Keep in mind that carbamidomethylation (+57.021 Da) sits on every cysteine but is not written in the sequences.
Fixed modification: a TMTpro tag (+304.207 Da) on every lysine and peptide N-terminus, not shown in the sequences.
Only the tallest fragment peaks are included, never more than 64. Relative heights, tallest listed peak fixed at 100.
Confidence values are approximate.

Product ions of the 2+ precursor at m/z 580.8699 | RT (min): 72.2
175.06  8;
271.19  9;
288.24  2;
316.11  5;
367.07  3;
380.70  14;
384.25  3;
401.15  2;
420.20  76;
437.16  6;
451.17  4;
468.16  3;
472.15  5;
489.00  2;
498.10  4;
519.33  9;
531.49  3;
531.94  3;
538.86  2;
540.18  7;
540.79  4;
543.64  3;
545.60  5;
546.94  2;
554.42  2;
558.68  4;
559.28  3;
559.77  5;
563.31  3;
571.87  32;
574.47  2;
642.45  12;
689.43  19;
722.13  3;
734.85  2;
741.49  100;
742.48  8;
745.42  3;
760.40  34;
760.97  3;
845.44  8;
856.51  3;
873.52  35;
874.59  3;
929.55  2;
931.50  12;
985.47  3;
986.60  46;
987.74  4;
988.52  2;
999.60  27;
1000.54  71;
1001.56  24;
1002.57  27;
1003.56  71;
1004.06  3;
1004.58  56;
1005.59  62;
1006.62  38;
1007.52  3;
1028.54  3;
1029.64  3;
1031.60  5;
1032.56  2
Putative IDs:
  DVGIAIIR - 99%
Modified residues: only the fixed ones | Mass error: +0.3 ppm | Matched intensity: 43% | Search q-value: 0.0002 | From protein: Carbamoyl phosphate synthase large chain (carB, A0A291Q485) | Neutral mass: 1159.725 Da
Assignments: {"y7": 741.49, "b1": 420.20, "b7": 986.60, "b6": 873.52, "b5": 760.40, "p-H2O²⁺": 571.87, "b4": 689.43, "y6": 642.45, "b2": 519.33, "y2-NH3": 271.19, "y1": 175.06, "a6": 845.44, "b7 13C": 987.74, "b6 13C": 874.59, "y3-NH3": 384.25, "y3": 401.15, "y2": 288.24}

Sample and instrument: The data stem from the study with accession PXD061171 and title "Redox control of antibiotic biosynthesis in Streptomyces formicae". The sample was obtained from Streptomyces formicae. Sample conditions: material: whole-cell biomass; medium: SFM agar; time: 5 days growth. Proteolysis was carried out with trypsin. Fragmentation: CID; instrument: Orbitrap Eclipse. Fragments were measured at unit resolution, so match them within 0.5 m/z.